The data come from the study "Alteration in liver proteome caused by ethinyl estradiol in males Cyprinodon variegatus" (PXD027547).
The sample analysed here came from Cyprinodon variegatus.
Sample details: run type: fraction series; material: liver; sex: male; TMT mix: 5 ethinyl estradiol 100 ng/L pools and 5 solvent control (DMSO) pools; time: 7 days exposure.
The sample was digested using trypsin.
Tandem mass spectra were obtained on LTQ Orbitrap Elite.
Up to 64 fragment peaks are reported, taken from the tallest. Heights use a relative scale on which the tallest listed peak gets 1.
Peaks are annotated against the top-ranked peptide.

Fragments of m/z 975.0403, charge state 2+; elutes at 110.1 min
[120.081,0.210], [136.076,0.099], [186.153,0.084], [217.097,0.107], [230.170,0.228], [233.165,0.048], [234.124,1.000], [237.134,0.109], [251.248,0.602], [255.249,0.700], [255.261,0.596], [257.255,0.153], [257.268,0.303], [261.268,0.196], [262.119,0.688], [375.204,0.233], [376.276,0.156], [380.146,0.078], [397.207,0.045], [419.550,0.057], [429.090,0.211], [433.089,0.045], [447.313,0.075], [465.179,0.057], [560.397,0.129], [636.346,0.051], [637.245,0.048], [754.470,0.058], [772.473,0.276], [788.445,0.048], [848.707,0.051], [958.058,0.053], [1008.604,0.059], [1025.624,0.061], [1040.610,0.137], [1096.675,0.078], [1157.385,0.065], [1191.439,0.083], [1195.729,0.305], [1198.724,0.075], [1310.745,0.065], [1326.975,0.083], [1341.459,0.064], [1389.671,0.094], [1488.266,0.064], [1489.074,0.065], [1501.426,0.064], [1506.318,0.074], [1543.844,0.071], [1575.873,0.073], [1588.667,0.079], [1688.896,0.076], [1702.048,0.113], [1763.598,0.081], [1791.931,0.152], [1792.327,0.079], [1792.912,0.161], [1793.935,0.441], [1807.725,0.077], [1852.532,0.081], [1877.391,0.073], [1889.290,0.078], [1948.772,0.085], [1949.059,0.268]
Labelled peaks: {"376.28": "y1 +K[TMT6plex]", "447.31": "y2 +A", "560.40": "y3 +L", "772.47": "y5 +PD", "1025.62": "y7 +PR", "1096.68": "y8 +A", "1195.73": "y9 +V", "1310.75": "y10 +D", "262.12": "b2 +NF", "375.20": "b3 +I", "1389.67": "b12", "754.47": "y5-18", "1008.60": "y7-17", "234.12": "a2", "1949.06": "prec", "380.15": "int YTD", "397.21": "int PDLA", "120.08": "imm F", "136.08": "imm Y", "230.17": "tag ion"}
Best match: NFIYTDVAPRPDLAK[TMT6plex] (confidence 99%)
Mods: a TMT 6/10/11-plex tag on K15; Chemical formula: C87[13C]4H142N21[15N]O25; Calculated monoisotopic mass: 1948.0621 Da; Mass error: +2.0 ppm; Bonds covered: 10 of 14; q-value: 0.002; Protein match: Glyoxylate reductase/hydroxypyruvate reductase (A0A3Q2GP95); Protein's organism: Cyprinodon variegatus; Precursor neutral mass: 1948.066 Da; Stretches of unproven order: N1-F2, Y4-T5, P9-R10, P11-D12